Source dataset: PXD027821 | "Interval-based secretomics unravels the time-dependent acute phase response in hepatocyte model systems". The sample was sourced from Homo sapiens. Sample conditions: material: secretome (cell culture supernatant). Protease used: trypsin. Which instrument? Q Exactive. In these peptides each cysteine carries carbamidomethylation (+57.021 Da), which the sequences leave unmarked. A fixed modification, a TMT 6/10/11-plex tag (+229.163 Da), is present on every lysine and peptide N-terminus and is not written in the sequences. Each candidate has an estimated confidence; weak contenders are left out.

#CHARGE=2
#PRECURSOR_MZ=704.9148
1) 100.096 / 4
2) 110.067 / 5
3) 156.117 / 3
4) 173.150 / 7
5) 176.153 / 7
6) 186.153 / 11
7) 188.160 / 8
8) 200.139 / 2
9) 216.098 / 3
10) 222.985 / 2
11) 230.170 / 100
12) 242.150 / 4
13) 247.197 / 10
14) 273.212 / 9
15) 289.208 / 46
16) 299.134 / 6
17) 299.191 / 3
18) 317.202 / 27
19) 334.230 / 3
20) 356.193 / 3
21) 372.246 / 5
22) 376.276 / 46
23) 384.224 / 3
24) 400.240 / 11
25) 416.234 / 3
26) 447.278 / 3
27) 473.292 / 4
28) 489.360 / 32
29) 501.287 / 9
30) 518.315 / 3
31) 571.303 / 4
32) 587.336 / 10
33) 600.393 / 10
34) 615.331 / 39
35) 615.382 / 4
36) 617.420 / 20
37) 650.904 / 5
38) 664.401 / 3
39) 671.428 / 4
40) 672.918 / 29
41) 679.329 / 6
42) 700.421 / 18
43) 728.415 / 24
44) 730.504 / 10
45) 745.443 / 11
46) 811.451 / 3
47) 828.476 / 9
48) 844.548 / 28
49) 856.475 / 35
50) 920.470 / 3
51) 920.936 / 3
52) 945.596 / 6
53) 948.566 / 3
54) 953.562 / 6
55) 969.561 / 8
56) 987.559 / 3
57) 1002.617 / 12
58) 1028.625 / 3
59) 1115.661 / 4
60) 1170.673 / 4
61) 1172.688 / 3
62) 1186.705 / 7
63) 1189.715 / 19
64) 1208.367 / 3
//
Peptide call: SM(+15.99)TNLQIK [0.99]
Mass error: -0.8 ppm | Intensity explained: 67% | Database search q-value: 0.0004 | Organism: Homo sapiens | Residues the ladder does not order: none
Peak identities: 230.170 [whole tag]; 376.276 [y1]; 289.208 [a1]; 615.331 [b4-CH4SO]; 856.475 [b6-CH4SO]; 489.360 [y2]; 672.918 [prec-CH4SO(2+)]; 844.548 [y5]; 317.202 [b1]; 728.415 [b5-CH4SO]; 617.420 [y3]; 400.240 [b2-CH4SO]; 600.393 [y3-NH3]; 730.504 [y4]; 501.287 [b3-CH4SO]; 969.561 [b7-CH4SO]; 945.596 [y6]; 679.329 [b4]; 920.470 [b6]; 1028.625 [y7-CH4SO]; 356.193 [internal NLQ]